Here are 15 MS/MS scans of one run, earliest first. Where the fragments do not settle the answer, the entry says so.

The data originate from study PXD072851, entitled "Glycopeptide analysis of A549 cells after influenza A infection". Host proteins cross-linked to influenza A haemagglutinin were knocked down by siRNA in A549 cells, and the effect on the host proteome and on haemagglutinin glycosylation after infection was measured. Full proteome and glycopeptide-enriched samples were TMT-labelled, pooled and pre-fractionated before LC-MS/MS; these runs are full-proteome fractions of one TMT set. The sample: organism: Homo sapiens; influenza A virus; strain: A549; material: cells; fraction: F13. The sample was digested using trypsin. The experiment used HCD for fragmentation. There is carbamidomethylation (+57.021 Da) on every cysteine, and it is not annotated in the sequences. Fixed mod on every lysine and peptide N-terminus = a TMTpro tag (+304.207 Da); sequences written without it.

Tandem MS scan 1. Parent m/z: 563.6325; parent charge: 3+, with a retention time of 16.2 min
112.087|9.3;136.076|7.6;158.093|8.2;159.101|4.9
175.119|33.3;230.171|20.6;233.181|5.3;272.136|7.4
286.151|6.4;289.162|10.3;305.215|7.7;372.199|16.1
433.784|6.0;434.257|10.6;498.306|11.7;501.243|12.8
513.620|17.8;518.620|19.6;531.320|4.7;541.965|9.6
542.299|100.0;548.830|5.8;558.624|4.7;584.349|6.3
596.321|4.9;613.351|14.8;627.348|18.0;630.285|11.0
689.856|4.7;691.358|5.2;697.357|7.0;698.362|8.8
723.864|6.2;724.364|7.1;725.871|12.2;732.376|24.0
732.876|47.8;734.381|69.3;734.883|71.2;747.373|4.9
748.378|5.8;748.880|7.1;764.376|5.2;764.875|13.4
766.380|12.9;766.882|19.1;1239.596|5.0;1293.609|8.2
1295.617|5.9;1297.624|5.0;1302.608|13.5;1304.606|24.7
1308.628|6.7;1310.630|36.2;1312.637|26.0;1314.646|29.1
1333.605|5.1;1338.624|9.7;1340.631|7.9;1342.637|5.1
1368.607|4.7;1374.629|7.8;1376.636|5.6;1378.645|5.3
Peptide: EKEEEM(ox)NR
P(correct): 90%
Runners-up: nothing close
Precursor mass error: +3.6 ppm; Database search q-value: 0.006; Measured neutral mass: 1687.876 Da
Marked peaks: 175.12: y1, 289.16: y2, 434.26: b1, 433.78: b2++, 498.31: b3++, 627.35: b5++, 158.09: y1-NH3, 272.14: y2-NH3, 372.20: y3-CH4SO, 501.24: y4-CH4SO, 630.29: y5-CH4SO, 748.88: b7-H2O++, 542.30: precursor-CH4SO+++, 112.09: imm(R-NH3), 305.22: cleaved tag

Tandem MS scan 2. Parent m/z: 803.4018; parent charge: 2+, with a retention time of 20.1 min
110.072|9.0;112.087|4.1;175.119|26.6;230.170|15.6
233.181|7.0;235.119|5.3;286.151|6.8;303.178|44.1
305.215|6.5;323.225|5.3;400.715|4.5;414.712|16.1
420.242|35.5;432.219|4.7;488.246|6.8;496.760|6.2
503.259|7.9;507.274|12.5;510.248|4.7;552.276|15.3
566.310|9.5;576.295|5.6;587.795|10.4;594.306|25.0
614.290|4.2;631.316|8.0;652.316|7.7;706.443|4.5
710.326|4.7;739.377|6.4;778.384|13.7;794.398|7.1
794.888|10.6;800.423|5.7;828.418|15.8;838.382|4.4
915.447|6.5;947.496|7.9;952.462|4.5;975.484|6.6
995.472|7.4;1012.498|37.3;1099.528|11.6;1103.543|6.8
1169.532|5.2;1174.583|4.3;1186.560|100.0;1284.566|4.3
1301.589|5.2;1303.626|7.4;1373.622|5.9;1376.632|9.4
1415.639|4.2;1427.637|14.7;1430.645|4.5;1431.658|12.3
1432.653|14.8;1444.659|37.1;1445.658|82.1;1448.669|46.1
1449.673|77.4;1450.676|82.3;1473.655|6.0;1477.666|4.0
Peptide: DSSPHFQAEQR
P(correct): 99%
Runners-up: nothing close
Precursor mass error: +1.4 ppm; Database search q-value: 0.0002; Measured neutral mass: 1604.789 Da
Marked peaks: 175.12: y1, 303.18: y2, 432.22: y3, 503.26: y4, 631.32: y5, 778.38: y6, 915.45: y7, 1012.50: y8, 1099.53: y9, 1186.56: y10, 420.24: b1, 507.27: b2, 594.31: b3, 828.42: b5, 414.71: b5++, 975.48: b6, 488.25: b6++, 1103.54: b7, 552.28: b7++, 1174.58: b8, 587.80: b8++, 1303.63: b9, 652.32: b9++, 286.15: y2-NH3, 614.29: y5-NH3, 995.47: y8-NH3, 1169.53: y10-NH3, 576.30: b3-H2O, 566.31: a3, 800.42: a5, 947.50: a6, 794.40: precursor-H2O++, 794.89: precursor-NH3++, 235.12: int PH, 510.25: int PHFQ, 710.33: int PHFQAE, 110.07: imm(H), 112.09: imm(R-NH3), 305.22: cleaved tag

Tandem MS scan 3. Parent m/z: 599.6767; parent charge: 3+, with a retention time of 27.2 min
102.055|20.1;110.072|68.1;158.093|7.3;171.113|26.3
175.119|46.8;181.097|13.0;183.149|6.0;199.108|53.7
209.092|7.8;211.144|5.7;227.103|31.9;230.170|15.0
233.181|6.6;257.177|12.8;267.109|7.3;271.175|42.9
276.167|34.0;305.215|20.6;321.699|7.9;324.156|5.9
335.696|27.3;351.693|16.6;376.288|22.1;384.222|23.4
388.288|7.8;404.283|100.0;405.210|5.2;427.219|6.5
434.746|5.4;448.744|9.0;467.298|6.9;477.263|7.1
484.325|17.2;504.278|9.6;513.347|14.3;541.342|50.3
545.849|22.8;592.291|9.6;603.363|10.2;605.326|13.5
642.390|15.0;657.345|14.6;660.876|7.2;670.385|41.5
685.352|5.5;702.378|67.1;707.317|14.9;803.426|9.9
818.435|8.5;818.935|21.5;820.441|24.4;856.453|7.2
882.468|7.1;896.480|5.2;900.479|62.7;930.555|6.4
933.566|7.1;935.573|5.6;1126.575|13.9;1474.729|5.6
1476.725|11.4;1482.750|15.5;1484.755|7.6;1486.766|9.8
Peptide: GDDDSSKPIVR
P(correct): 90%
Runners-up: nothing close
Precursor mass error: +8.8 ppm; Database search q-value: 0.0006; Measured neutral mass: 1796.008 Da
Marked peaks: 175.12: y1, 484.33: y4, 545.85: y7++, 603.36: y8++, 660.88: y9++, 477.26: b2, 592.29: b3, 707.32: b4, 657.35: b7++, 158.09: y1-NH3, 467.30: y4-NH3, 305.22: cleaved tag

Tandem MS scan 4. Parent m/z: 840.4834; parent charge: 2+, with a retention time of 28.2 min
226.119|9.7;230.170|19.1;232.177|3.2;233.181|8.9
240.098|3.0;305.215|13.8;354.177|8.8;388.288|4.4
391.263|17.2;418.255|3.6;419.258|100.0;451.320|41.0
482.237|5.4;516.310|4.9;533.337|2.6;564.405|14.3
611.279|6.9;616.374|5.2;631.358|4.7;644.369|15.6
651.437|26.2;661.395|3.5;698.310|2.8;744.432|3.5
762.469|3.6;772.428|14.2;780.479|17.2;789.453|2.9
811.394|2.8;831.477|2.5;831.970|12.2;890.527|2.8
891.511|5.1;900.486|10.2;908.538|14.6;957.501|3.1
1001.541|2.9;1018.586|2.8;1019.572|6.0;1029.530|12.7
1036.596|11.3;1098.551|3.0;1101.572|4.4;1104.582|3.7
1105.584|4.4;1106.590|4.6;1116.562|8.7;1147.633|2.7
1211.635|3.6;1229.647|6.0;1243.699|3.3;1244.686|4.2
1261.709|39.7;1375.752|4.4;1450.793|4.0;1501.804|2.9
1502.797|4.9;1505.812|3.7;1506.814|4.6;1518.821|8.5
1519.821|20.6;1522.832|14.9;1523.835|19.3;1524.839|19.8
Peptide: NPQQQESLK
P(correct): 99%
Runners-up: nothing close
Precursor mass error: +1.4 ppm; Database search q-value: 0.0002; Measured neutral mass: 1678.952 Da
Marked peaks: 451.32: y1, 564.41: y2, 651.44: y3, 780.48: y4, 908.54: y5, 1036.60: y6, 1261.71: y8, 631.36: y8++, 419.26: b1, 516.31: b2, 644.37: b3, 772.43: b4, 900.49: b5, 1029.53: b6, 1116.56: b7, 1229.65: b8, 762.47: y4-H2O, 890.53: y5-H2O, 891.51: y5-NH3, 1018.59: y6-H2O, 1019.57: y6-NH3, 1147.63: y7-NH3, 1243.70: y8-H2O, 1244.69: y8-NH3, 1098.55: b7-H2O, 1211.64: b8-H2O, 391.26: a1, 616.37: a3, 744.43: a4, 1001.54: a6, 831.48: precursor-H2O++, 831.97: precursor-NH3++, 226.12: int PQ, 354.18: int PQQ, 482.24: int PQQQ, 611.28: int PQQQE, 698.31: int PQQQES, 305.22: cleaved tag

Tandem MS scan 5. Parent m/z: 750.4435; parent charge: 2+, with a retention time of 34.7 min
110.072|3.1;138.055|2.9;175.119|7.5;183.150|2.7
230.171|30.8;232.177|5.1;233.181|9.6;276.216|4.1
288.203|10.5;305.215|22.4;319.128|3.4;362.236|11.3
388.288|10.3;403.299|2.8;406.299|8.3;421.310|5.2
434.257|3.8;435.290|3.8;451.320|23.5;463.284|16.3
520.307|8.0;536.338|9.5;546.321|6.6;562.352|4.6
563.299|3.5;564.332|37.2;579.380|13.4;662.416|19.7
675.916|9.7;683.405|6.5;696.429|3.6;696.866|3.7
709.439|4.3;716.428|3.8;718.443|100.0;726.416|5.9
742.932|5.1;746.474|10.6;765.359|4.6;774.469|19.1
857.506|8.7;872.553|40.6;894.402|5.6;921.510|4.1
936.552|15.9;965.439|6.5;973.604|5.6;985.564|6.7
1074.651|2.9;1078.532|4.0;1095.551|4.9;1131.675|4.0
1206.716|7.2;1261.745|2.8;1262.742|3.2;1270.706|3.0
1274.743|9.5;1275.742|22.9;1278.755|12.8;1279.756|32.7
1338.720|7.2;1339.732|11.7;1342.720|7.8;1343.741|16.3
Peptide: GTTPLM(ox)QK
P(correct): 99%
Runners-up: nothing close
Precursor mass error: +3.3 ppm; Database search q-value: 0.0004; Measured neutral mass: 1498.872 Da
Marked peaks: 451.32: y1, 579.38: y2, 726.42: y3, 936.55: y5, 362.24: b1, 463.28: b2, 564.33: b3, 774.47: b5, 921.51: b6, 562.35: y2-NH3, 662.42: y3-CH4SO, 872.55: y5-CH4SO, 973.60: y6-CH4SO, 1074.65: y7-CH4SO, 546.32: b3-H2O, 857.51: b6-CH4SO, 985.56: b7-CH4SO, 435.29: a2, 536.34: a3, 746.47: a5, 718.44: precursor-CH4SO++, 305.22: cleaved tag

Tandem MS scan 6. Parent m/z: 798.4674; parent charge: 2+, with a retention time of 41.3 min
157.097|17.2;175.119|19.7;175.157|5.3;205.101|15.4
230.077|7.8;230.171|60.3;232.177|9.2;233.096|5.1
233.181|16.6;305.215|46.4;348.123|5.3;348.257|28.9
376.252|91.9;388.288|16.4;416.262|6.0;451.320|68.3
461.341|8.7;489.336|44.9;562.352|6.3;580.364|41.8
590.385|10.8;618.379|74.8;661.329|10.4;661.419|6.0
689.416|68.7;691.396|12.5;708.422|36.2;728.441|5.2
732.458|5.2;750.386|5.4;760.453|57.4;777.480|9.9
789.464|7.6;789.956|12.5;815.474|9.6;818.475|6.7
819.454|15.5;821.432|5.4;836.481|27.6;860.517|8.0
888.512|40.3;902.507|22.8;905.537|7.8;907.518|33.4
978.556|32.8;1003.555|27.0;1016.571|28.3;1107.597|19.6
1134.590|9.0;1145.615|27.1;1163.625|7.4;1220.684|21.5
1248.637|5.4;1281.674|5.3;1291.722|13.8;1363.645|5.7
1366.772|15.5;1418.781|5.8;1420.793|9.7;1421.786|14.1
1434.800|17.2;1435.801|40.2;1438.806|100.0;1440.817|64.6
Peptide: ALEAAQQEK
P(correct): 99%
Runners-up: nothing close
Precursor mass error: +1.7 ppm; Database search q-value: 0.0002; Measured neutral mass: 1594.920 Da
Marked peaks: 451.32: y1, 580.36: y2, 708.42: y3, 836.48: y4, 907.52: y5, 978.56: y6, 1107.60: y7, 1220.68: y8, 376.25: b1, 489.34: b2, 618.38: b3, 689.42: b4, 760.45: b5, 888.51: b6, 1016.57: b7, 1145.62: b8, 562.35: y2-H2O, 691.40: y3-NH3, 818.48: y4-H2O, 819.45: y4-NH3, 348.26: a1, 461.34: a2, 590.39: a3, 661.42: a4, 732.46: a5, 860.52: a6, 789.46: precursor-H2O++, 789.96: precursor-NH3++, 305.22: cleaved tag

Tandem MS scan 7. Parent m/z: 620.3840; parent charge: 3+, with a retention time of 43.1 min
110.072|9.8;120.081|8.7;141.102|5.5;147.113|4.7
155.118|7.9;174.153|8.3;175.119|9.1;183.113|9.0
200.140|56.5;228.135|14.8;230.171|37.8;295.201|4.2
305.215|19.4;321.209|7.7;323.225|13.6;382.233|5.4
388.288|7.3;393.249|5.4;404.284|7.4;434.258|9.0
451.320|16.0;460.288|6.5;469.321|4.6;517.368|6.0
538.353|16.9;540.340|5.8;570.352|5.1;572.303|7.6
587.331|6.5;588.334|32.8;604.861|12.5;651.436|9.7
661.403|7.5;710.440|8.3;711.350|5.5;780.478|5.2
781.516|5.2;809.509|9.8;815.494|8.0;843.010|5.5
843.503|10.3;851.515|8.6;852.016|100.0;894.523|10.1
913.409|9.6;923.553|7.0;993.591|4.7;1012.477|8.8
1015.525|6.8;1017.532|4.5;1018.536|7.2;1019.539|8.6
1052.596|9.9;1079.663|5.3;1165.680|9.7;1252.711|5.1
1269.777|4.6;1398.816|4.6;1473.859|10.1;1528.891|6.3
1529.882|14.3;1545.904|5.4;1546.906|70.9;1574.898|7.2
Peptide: EKVNELSK
P(correct): 90%
Runners-up: nothing close
Precursor mass error: -2.4 ppm; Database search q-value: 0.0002; Measured neutral mass: 1858.130 Da
Marked peaks: 451.32: y1, 538.35: y2, 651.44: y3, 780.48: y4, 894.52: y5, 993.59: y6, 434.26: b1, 1079.66: b4, 540.34: b4++, 604.86: b5++, 661.40: b6++, 382.23: y4-NH3++, 305.22: cleaved tag

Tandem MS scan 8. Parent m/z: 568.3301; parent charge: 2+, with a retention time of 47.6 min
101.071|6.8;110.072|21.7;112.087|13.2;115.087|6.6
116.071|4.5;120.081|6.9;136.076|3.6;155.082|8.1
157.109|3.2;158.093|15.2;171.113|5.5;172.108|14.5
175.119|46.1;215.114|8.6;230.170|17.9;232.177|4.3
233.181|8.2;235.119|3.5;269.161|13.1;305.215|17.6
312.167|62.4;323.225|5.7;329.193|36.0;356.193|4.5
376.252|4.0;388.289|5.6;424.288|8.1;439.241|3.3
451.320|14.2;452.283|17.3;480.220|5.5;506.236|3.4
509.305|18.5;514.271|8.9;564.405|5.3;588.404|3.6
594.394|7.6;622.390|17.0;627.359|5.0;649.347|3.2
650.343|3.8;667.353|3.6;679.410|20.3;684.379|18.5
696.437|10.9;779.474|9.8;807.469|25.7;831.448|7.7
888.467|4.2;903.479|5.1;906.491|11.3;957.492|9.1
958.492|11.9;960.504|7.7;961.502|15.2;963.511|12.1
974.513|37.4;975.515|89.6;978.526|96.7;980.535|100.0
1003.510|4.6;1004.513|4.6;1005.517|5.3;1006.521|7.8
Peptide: FGLGQPGR
P(correct): 99%
Runners-up: nothing close
Precursor mass error: -1.2 ppm; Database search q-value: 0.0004; Measured neutral mass: 1134.646 Da
Marked peaks: 175.12: y1, 329.19: y3, 514.27: y5, 627.36: y6, 684.38: y7, 452.28: b1, 509.31: b2, 622.39: b3, 679.41: b4, 807.47: b5, 157.11: y1-H2O, 158.09: y1-NH3, 215.11: y2-NH3, 312.17: y3-NH3, 439.24: y4-H2O, 667.35: y7-NH3, 424.29: a1, 594.39: a3, 779.47: a5, 356.19: int GLGQ, 101.07: imm(Q), 112.09: imm(R-NH3), 120.08: imm(F), 305.22: cleaved tag

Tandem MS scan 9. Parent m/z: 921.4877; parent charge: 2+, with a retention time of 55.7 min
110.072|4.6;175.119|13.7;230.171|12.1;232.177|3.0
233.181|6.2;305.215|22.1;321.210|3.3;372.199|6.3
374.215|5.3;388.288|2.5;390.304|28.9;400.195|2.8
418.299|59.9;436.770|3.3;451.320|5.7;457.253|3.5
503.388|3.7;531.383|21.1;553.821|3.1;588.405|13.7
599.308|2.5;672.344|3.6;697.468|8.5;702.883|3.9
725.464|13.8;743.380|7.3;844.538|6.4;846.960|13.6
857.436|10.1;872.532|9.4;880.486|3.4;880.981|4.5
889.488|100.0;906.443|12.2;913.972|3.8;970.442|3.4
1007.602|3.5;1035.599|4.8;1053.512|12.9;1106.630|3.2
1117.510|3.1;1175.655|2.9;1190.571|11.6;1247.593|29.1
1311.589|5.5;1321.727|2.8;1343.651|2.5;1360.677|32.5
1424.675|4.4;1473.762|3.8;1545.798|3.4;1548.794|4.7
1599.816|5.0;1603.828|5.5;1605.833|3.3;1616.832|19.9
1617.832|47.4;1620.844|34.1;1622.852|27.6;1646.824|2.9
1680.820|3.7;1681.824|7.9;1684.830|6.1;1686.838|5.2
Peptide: IIGHFYASQM(ox)AQR
P(correct): 99%
Runners-up: nothing close
Precursor mass error: +1.6 ppm; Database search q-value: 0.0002; Measured neutral mass: 1840.961 Da
Marked peaks: 175.12: y1, 374.22: y3, 970.44: y8, 1117.51: y9, 1311.59: y11, 1424.68: y12, 418.30: b1, 531.38: b2, 588.41: b3, 725.46: b4, 872.53: b5, 1035.60: b6, 1106.63: b7, 553.82: b7++, 1321.73: b9, 457.25: y4-CH4SO, 672.34: y6-CH4SO, 743.38: y7-CH4SO, 906.44: y8-CH4SO, 1053.51: y9-CH4SO, 1190.57: y10-CH4SO, 1247.59: y11-CH4SO, 1360.68: y12-CH4SO, 1175.66: b8-H2O, 390.30: a1, 503.39: a2, 697.47: a4, 844.54: a5, 1007.60: a6, 889.49: precursor-CH4SO++, 110.07: imm(H), 305.22: cleaved tag

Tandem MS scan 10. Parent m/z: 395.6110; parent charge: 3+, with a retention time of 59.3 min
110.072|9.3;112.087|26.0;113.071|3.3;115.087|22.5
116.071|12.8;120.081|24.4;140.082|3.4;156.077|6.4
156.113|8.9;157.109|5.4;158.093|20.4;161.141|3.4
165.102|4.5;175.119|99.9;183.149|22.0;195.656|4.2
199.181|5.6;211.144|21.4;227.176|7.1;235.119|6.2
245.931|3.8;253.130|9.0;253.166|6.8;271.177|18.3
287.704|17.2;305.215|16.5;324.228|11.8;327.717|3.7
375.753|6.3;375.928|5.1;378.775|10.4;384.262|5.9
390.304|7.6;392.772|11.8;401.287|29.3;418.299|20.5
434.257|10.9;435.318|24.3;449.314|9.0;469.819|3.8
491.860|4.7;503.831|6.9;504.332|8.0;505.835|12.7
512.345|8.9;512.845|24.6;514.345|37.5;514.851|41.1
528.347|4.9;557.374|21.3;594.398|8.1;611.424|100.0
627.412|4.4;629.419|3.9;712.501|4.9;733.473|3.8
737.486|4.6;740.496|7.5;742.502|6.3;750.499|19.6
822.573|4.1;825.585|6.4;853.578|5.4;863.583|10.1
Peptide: LRPIILR
P(correct): 95%
Runners-up: nothing close
Precursor mass error: +1.9 ppm; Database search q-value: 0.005; Measured neutral mass: 1183.811 Da
Marked peaks: 175.12: y1, 401.29: y3, 611.42: y5, 384.26: y6++, 418.30: b1, 287.70: b2++, 392.77: b4++, 449.31: b5++, 157.11: y1-H2O, 158.09: y1-NH3, 271.18: y2-NH3, 594.40: y5-NH3, 750.50: y6-NH3, 375.75: y6-NH3++, 557.37: b2-NH3, 327.72: b3-NH3++, 390.30: a1, 183.15: int PI-CO, 199.18: int II-CO, 211.14: int PI, 227.18: int II, 324.23: int PII, 112.09: imm(R-NH3), 305.22: cleaved tag

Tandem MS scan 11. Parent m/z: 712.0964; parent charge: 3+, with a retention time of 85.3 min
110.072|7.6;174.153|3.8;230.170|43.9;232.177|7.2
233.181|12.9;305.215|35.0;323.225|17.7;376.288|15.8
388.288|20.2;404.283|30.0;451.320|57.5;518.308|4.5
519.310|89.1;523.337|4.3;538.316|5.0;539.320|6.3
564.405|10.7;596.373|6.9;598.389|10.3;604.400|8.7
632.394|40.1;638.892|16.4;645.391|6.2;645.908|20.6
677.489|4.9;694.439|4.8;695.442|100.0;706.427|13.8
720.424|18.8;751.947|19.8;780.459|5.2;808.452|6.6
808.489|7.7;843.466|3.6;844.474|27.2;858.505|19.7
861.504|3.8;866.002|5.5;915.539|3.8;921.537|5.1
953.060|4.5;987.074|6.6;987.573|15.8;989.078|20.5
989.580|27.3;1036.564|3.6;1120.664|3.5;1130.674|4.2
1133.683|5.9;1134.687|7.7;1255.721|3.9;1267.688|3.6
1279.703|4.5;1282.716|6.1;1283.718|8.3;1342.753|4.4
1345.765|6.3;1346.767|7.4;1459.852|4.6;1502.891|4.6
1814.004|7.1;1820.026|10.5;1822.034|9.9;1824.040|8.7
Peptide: VDLPDKYPFK
P(correct): 99%
Runners-up: nothing close
Precursor mass error: +0.8 ppm; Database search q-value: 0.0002; Measured neutral mass: 2133.267 Da
Marked peaks: 451.32: y1, 598.39: y2, 695.44: y3, 858.51: y4, 645.91: y5++, 1502.89: y7, 751.95: y7++, 808.49: y8++, 866.00: y9++, 404.28: b1, 519.31: b2, 632.39: b3, 844.47: b5, 638.89: b6++, 720.42: b7++, 376.29: a1, 604.40: a3, 706.43: precursor-NH3+++, 596.37: int KY, 645.39: int PDK, 808.45: int PDKY, 305.22: cleaved tag

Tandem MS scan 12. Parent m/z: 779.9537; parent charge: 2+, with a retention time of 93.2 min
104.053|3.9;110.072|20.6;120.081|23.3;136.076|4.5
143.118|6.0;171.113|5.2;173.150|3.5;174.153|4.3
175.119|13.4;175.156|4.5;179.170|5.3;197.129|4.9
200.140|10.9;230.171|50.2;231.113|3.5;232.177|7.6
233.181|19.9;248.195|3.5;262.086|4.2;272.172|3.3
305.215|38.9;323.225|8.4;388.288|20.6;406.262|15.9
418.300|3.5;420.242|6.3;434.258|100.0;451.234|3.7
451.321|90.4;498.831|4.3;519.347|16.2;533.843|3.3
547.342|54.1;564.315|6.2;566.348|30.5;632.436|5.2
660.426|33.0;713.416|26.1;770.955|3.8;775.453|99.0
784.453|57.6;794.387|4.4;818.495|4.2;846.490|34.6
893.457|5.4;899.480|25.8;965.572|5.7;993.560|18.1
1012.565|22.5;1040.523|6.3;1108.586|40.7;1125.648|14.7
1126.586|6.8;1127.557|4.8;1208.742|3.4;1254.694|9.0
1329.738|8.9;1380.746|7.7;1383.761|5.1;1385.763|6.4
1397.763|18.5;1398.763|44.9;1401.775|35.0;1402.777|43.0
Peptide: EILDAFDK
P(correct): 99%
Runners-up: nothing close
Precursor mass error: +1.9 ppm; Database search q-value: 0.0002; Measured neutral mass: 1557.893 Da
Marked peaks: 451.32: y1, 566.35: y2, 713.42: y3, 784.45: y4, 899.48: y5, 1012.57: y6, 1125.65: y7, 434.26: b1, 547.34: b2, 660.43: b3, 775.45: b4, 846.49: b5, 993.56: b6, 1108.59: b7, 406.26: a1, 519.35: a2, 632.44: a3, 818.50: a5, 770.96: precursor-H2O++, 120.08: imm(F), 305.22: cleaved tag

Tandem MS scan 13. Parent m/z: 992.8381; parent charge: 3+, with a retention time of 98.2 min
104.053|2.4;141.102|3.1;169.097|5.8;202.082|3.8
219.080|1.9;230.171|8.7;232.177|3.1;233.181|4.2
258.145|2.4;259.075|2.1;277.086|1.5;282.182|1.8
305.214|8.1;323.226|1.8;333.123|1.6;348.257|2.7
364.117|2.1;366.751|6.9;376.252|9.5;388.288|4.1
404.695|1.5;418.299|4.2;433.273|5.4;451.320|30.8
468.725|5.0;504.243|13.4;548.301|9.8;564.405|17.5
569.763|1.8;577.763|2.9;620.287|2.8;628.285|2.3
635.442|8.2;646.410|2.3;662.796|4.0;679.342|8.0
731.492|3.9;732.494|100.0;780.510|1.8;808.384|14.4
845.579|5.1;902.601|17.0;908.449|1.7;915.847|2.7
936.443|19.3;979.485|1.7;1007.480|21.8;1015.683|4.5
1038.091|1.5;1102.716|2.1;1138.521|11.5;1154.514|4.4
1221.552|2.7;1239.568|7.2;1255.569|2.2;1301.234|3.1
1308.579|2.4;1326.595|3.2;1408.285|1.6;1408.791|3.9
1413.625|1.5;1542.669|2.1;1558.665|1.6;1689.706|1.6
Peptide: QDMEQAMTSSEM(ox)ANSLGLPALK
P(correct): 99%
Runners-up: nothing close
Precursor mass error: +0.9 ppm; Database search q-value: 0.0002; Measured neutral mass: 2975.492 Da
Marked peaks: 451.32: y1, 564.41: y2, 635.44: y3, 732.49: y4, 366.75: y4++, 845.58: y5, 902.60: y6, 1015.68: y7, 1102.72: y8, 433.27: b1, 548.30: b2, 679.34: b3, 808.38: b4, 936.44: b5, 1007.48: b6, 1138.52: b7, 1239.57: b8, 1326.60: b9, 1413.63: b10, 1542.67: b11, 1689.71: b12, 1221.55: b8-H2O, 1308.58: b9-H2O, 908.45: a5, 979.49: a6, 141.10: int PA-CO, 169.10: int PA, 202.08: int NS, 219.08: int M(ox)A, 258.15: int SLG, 259.08: int EM(ox)-H2O, 277.09: int EM(ox), 282.18: int LPA, 333.12: int M(ox)AN, 364.12: int SEM(ox), 104.05: imm(M), 305.21: cleaved tag

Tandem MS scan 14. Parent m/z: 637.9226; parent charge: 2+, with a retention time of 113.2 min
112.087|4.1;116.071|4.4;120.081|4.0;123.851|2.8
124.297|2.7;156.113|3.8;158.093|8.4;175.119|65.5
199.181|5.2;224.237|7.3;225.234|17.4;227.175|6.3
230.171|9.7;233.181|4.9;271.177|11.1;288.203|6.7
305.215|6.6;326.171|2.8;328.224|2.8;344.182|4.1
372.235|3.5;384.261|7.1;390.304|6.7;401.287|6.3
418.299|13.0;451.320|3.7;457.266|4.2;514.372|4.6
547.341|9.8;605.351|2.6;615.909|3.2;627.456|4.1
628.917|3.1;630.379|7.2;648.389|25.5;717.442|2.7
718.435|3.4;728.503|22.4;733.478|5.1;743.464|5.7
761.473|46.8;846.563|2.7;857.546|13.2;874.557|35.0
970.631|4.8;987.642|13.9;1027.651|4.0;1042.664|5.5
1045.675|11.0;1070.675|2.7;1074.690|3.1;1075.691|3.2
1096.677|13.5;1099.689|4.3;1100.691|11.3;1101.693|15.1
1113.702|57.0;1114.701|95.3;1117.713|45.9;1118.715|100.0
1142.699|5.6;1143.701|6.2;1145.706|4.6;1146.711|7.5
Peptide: LETLILLR
P(correct): 40%
Runners-up: IETLILLR, probability 15%; LETLILIR, probability 15%; LETIILLR, probability 15%
Measured neutral mass: 1273.831 Da
Marked peaks (top candidate): 175.12: y1, 288.20: y2, 401.29: y3, 514.37: y4, 627.46: y5, 728.50: y6, 857.55: y7, 418.30: b1, 547.34: b2, 648.39: b3, 761.47: b4, 874.56: b5, 987.64: b6, 158.09: y1-NH3, 271.18: y2-NH3, 384.26: y3-NH3, 630.38: b3-H2O, 743.46: b4-H2O, 390.30: a1, 733.48: a4, 846.56: a5, 628.92: precursor-H2O++, 326.17: int ETL-H2O, 328.22: int TLI, 344.18: int ETL, 457.27: int ETLI, 112.09: imm(R-NH3), 305.22: cleaved tag

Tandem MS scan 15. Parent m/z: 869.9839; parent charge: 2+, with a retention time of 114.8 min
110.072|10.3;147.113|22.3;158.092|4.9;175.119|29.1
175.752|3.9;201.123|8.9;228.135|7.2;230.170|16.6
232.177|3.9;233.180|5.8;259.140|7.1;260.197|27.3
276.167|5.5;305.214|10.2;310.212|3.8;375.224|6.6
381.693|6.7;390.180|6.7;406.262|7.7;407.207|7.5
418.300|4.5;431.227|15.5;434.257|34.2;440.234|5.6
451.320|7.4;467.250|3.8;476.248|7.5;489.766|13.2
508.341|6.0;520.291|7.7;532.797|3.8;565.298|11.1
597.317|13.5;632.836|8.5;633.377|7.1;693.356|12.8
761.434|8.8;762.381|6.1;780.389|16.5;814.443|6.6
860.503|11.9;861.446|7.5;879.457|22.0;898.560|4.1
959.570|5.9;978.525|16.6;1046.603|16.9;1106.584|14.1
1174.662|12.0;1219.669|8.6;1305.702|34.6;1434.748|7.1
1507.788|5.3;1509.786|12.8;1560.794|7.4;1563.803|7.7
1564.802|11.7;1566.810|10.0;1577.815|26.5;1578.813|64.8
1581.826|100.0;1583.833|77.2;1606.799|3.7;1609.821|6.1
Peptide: EMQSVVQLIMTR
P(correct): 99%
Runners-up: nothing close
Precursor mass error: +5.2 ppm; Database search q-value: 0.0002; Measured neutral mass: 1737.953 Da
Marked peaks: 175.12: y1, 276.17: y2, 407.21: y3, 520.29: y4, 633.38: y5, 761.43: y6, 860.50: y7, 959.57: y8, 1046.60: y9, 1174.66: y10, 1305.70: y11, 434.26: b1, 565.30: b2, 693.36: b3, 780.39: b4, 879.46: b5, 978.53: b6, 1106.58: b7, 1219.67: b8, 158.09: y1-NH3, 259.14: y2-NH3, 390.18: y3-NH3, 762.38: b4-H2O, 861.45: b5-H2O, 406.26: a1, 305.21: cleaved tag